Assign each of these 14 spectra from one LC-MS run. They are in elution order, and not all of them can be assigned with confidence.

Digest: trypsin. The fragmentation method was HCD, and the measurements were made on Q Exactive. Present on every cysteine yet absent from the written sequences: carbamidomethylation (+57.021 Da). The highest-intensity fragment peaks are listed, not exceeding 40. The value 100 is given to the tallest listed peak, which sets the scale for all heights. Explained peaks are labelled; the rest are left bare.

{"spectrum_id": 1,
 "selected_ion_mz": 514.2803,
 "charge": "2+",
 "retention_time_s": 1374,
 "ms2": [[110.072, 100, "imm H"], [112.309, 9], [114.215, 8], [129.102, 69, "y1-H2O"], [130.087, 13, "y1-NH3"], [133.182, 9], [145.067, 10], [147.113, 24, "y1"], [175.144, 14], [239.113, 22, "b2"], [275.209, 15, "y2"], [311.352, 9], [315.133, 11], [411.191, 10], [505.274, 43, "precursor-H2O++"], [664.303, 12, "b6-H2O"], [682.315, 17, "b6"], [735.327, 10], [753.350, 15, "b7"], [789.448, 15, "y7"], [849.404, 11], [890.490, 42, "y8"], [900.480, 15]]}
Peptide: HTSLNEAKK, highly likely, 90%

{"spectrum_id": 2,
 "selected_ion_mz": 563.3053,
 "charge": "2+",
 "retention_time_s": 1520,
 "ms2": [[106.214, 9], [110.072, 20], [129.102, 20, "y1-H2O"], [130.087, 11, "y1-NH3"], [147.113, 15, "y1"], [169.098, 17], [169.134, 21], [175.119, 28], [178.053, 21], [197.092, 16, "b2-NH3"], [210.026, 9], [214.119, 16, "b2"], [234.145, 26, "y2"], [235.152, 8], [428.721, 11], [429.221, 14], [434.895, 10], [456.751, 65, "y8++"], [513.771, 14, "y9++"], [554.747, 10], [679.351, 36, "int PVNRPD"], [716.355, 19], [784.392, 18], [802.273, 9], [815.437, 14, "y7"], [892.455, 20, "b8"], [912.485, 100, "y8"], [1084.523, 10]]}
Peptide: VNPVNRPDSK, almost certain, 98%

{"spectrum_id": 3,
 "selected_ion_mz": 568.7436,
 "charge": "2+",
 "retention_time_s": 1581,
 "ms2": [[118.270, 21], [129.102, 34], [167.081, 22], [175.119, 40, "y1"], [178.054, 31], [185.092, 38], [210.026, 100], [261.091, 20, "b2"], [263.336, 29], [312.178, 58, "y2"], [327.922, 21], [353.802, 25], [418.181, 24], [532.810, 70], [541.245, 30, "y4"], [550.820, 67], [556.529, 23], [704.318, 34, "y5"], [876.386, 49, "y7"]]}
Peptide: EMTAYNDHR, highly likely, 90%

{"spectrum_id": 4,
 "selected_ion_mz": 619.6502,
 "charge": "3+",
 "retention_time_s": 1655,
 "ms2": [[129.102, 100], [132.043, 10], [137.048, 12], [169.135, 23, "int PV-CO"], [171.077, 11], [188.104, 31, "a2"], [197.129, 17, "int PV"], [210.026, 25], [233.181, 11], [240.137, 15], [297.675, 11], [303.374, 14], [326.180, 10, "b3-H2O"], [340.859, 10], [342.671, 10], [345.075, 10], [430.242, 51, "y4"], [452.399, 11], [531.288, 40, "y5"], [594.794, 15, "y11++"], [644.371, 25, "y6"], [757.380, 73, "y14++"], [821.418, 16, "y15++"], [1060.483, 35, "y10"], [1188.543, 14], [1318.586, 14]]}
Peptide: NTKPVEKGDDEITPTGR, highly likely, 90%

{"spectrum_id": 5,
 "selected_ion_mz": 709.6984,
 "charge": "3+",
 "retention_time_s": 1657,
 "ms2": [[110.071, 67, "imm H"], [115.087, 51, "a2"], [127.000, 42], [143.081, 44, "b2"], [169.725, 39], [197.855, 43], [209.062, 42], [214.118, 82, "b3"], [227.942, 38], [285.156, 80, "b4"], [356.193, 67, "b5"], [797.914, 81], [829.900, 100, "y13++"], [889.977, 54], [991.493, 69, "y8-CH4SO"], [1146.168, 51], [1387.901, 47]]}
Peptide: AAAAALPQHLQPHPHHM(ox)QR, highly likely, 90%

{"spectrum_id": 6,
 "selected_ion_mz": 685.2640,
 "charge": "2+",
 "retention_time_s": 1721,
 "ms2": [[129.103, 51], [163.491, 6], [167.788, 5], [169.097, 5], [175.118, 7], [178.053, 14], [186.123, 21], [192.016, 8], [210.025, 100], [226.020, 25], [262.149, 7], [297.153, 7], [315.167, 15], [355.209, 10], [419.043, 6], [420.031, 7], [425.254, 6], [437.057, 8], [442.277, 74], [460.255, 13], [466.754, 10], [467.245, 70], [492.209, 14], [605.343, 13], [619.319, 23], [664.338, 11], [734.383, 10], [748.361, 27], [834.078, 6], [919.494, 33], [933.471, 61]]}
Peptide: no reliable match

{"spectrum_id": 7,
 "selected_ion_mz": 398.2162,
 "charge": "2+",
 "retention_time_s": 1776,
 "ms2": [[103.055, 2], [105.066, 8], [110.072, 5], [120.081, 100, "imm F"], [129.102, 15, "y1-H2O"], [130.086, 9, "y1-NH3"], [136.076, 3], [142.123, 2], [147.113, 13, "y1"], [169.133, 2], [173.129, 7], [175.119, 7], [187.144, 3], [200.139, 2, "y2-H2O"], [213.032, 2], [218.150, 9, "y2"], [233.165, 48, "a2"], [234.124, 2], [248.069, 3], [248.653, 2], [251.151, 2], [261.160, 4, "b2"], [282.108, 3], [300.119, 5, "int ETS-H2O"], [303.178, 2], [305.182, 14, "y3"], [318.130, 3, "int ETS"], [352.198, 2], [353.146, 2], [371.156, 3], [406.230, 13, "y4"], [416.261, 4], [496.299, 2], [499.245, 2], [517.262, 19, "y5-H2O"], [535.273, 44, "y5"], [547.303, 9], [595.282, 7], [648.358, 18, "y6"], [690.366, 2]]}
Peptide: FLETSAK, highly likely, 85% / FIETSAK, less likely, 10%

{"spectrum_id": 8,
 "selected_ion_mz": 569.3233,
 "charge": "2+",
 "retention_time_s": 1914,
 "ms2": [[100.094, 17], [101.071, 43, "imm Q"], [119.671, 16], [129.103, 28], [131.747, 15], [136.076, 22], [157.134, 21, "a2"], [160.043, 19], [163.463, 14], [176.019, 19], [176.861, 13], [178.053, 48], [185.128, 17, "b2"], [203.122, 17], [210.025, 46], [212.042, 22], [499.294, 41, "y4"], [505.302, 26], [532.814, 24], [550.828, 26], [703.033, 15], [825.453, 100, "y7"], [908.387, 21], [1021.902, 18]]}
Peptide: LAQPTQPINR, more likely than not, 70%

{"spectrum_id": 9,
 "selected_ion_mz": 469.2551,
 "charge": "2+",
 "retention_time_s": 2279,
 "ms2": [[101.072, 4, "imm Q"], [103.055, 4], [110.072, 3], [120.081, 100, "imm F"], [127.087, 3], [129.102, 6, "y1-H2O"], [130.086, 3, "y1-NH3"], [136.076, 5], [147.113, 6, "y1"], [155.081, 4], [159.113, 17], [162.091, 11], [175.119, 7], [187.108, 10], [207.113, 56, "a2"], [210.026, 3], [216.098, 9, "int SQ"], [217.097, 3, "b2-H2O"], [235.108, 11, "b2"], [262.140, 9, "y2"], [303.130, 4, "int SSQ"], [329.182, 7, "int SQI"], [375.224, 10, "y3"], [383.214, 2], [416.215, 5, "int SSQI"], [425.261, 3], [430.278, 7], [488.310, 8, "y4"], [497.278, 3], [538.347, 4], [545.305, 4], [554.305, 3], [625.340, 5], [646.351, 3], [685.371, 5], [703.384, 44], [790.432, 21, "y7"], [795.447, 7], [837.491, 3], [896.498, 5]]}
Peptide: FSSQILDK, highly likely, 90%
Probably co-isolated: SVAPGPTGLAEHLR/3 at m/z 468.93, with y1 175.119, b2 187.108, y3 425.261, y4 554.305, y5 625.340, y7 795.447, y8 896.498

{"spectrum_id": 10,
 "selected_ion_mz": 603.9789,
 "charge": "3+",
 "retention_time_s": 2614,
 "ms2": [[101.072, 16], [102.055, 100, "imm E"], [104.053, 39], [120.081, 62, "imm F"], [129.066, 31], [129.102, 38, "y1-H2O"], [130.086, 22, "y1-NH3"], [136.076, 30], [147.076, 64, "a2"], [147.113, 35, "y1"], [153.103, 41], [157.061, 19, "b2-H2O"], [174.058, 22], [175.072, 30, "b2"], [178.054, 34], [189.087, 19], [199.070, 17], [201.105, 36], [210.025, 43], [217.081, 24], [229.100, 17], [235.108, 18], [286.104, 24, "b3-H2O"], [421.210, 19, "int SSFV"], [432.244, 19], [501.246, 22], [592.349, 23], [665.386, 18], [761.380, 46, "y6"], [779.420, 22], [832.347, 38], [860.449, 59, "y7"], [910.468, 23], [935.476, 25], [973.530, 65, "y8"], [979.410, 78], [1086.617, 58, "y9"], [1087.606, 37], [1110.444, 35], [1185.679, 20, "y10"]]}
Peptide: SSESSFVILVNEENKK, highly likely, 90%

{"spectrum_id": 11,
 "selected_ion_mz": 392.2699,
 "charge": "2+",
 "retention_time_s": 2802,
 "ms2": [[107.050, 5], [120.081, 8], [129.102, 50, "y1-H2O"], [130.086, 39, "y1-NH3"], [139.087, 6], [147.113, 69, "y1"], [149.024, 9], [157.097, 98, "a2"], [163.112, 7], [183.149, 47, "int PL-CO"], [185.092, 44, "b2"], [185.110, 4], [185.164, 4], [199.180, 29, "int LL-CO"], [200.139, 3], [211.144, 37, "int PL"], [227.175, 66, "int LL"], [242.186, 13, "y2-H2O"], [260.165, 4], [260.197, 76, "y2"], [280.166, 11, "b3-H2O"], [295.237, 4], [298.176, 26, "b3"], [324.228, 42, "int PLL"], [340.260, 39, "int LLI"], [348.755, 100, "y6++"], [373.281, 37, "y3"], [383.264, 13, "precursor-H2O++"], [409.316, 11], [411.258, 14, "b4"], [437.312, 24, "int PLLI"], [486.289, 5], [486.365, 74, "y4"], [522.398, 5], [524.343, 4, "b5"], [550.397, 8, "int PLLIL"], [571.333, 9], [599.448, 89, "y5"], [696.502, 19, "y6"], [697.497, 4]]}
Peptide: SPLLILK, highly likely, 95%

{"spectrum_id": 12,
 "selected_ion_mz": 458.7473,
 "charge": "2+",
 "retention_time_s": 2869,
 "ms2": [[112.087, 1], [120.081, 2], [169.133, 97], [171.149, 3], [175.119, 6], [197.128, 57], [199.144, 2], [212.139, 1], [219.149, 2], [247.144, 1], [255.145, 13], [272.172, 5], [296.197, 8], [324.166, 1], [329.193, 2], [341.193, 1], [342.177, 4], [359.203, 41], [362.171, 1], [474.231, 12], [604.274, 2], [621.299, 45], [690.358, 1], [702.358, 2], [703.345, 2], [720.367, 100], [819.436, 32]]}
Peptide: unidentified

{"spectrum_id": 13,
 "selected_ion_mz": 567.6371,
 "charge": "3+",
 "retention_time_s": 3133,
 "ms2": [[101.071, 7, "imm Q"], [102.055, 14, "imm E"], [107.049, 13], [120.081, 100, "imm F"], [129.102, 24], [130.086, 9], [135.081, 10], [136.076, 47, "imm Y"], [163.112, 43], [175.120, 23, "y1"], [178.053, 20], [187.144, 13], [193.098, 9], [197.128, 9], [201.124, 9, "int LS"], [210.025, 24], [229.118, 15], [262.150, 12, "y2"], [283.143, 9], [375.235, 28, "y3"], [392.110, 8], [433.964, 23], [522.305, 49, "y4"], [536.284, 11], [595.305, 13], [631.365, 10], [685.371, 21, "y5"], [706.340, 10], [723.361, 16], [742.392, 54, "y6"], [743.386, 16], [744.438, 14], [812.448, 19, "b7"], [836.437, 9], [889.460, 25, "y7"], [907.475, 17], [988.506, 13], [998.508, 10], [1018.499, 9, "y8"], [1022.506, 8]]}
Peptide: IKLEQAEFGYFLSR, almost certain, 99%

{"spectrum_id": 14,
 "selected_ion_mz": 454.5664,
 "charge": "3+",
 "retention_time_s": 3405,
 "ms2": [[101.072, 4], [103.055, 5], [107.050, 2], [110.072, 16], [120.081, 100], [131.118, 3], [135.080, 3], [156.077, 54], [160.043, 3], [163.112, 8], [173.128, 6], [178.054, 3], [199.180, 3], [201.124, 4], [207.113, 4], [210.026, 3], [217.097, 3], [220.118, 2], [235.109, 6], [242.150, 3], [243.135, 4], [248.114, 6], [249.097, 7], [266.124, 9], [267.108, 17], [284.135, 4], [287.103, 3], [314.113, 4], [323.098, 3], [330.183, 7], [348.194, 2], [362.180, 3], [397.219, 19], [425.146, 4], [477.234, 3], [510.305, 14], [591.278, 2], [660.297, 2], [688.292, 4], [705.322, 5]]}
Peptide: no confident match